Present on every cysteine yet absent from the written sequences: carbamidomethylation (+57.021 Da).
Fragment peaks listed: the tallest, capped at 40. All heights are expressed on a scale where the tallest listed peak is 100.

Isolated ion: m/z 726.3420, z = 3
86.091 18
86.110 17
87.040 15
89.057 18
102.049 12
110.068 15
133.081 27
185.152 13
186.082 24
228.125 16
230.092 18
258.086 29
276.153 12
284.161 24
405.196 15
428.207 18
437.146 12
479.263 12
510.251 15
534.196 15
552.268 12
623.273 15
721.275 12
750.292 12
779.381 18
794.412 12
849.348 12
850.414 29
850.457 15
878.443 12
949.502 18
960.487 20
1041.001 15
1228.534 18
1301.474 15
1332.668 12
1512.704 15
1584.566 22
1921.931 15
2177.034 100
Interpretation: PCFESEVLEHVANLFEEK - firm, 99%
Formula: C97H145N23O32S
Matched intensity: 36%
Protein match: Isoleucine--tRNA ligase (ileS, Q9ZJJ1)
Protein positions: 489-506
Organism: Helicobacter pylori
Order not fixed by the main ion series: P1-C2, F3-E4, S5-V7, L8-H10, E17-K18
Explained peaks: 850.414 = y7 | 258.086 = b2 | 960.487 = y16++ | 779.381 = y6 | 1228.534 = b10 | 230.092 = a2 | 949.502 = y8 | 534.196 = b4 | 1512.704 = b13 | 110.068 = imm(H) | 405.196 = y3 | 276.153 = y2 | 437.146 = int CFE | 849.348 = b7 | 479.263 = int VLEH | 552.268 = y4

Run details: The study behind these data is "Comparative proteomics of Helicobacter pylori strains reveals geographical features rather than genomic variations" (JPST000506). Conditions of this sample: organism: Helicobacter pylori. The digesting enzyme was trypsin.